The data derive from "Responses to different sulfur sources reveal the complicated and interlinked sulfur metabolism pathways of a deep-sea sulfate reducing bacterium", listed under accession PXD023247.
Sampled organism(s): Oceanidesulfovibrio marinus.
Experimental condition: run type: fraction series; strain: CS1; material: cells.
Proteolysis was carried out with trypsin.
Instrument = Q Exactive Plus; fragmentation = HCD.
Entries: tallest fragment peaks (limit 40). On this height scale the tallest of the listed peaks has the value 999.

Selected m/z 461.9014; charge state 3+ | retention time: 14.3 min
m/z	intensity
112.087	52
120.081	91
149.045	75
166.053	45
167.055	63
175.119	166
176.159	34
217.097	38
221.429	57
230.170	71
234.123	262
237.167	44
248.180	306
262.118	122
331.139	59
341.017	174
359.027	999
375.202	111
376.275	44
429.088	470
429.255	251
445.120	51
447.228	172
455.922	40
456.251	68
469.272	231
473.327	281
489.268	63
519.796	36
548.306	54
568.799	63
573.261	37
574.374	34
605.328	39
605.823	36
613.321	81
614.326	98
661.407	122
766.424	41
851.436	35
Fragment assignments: 175.119: y(1), 230.170: cleaved tag, 489.268: b(2), 112.087: immonium R-NH3, 573.261: y(5)
Best match: (tmt)-C(cam)VPPQPGEDR, 0.90
Modified residues: a TMT 6/10/11-plex tag on the N-terminus and carbamidomethylation on C1 | Chemical formula: C55[13C]4H95N16[15N]O19S | Calculated mass: 1382.6815 Da | Precursor error: +0.6 ppm | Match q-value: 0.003 | Neutral mass: 1382.682 Da | Order not shown by the fragments: C1-V2, P3-Q5, P6-D9